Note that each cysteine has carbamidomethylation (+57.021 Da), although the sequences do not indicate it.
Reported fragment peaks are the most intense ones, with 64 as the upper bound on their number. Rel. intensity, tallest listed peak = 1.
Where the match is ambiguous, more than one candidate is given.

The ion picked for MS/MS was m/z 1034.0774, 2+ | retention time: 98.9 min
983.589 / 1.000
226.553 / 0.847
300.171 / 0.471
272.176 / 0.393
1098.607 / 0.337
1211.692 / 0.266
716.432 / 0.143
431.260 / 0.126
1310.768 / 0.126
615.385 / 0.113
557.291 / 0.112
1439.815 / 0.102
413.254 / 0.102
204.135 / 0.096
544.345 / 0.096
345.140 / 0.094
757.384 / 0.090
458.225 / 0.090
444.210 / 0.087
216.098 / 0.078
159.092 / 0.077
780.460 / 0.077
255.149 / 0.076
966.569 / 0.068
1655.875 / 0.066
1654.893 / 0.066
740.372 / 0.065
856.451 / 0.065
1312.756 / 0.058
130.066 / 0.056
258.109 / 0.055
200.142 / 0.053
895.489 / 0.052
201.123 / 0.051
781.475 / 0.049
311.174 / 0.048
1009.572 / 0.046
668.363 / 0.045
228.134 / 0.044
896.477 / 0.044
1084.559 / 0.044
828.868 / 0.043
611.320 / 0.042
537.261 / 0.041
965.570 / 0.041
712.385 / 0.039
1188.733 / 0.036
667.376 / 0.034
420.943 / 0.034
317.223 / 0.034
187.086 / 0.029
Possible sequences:
1. WLLSQEVIDPGITALNLGK 0.99
Modified residues: none
Error: -0.5 ppm
Labelled peaks:
159.09: immonium W
201.12: int LS
204.14: y2+
216.10: int SQ
228.13: int LN
258.11: int QE
272.18: a2+
300.17: b2+
317.22: y3+
345.14: int SQE
413.25: b3+
431.26: y4+
444.21: int SQEV
458.23: int LSQE
544.35: y5+
611.32: b5-NH3+
615.39: y6+
716.43: y7+
740.37: b6-NH3+
757.38: b6+
856.45: b7+
965.57: y10-H2O+
966.57: y10-NH3+
983.59: y10+
1084.56: b9+
1098.61: y11+
1211.69: y12+
1310.77: y13+
1439.82: y14+
1654.89: y16+

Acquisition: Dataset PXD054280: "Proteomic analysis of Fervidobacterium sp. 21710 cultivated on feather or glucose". Recorded for this sample: organism: Fervidobacterium sp; strain: DSM 21710; genome: CP126500. Protein cleavage by trypsin. The spectra were recorded on Orbitrap Exploris 480.